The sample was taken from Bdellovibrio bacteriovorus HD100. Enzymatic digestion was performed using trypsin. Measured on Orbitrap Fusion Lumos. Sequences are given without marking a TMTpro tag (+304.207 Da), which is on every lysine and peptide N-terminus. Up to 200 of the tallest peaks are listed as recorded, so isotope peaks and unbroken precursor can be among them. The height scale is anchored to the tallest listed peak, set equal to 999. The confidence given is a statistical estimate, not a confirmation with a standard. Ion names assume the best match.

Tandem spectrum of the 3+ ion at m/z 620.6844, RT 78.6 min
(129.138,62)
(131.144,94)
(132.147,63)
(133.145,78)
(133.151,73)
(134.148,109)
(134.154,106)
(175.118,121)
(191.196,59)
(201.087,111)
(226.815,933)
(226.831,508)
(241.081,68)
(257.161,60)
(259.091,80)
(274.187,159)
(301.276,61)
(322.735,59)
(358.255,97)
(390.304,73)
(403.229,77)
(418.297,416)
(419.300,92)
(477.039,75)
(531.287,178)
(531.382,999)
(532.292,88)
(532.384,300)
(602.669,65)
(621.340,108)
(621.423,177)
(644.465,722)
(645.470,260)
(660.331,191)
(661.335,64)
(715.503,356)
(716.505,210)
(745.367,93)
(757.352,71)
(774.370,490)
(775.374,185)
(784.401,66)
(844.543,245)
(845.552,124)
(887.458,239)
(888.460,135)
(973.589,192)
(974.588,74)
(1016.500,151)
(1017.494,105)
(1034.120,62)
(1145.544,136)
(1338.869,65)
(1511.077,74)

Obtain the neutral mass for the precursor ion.
By the relation M = (m/z − 1.00728) × 3, M is 1859.031 Da.

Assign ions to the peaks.
129.138 is tag reporter, 131.144 is tag reporter, 132.147 is tag reporter, 133.145 is tag reporter, 133.151 is tag reporter, 134.148 is tag reporter, 134.154 is tag reporter, 175.118 is y1, 201.087 is int AE, 241.081 is int EE-H2O, 257.161 is y2-NH3, 259.091 is int EE, 274.187 is y2, 390.304 is a1, 403.229 is y3, 418.297 is b1, 419.300 is b1 M+1, 531.287 is y4, 531.382 is b2, 532.292 is y4 M+1, 532.384 is b2 M+1, 644.465 is b3, 645.470 is b3 M+1, 660.331 is y5, 661.335 is y5 M+1, 715.503 is b4, 716.505 is b4 M+1, 757.352 is y6-NH3, 774.370 is y6, 775.374 is y6 M+1, 844.543 is b5, 845.552 is b5 M+1, 887.458 is y7, 888.460 is y7 M+1, 973.589 is b6, 974.588 is b6 M+1, 1016.500 is y8, 1145.544 is y9

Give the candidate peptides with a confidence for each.
ILIAEELNEQEVR
Confidence: almost certain, 99%

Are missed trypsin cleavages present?
Missed sites: 0.

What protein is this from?
histidine kinase (Bd0620, Q6MQ63), residues 51 to 63.

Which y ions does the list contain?
y1, y2, y3, y4, y5, y6, y7, y8 and y9.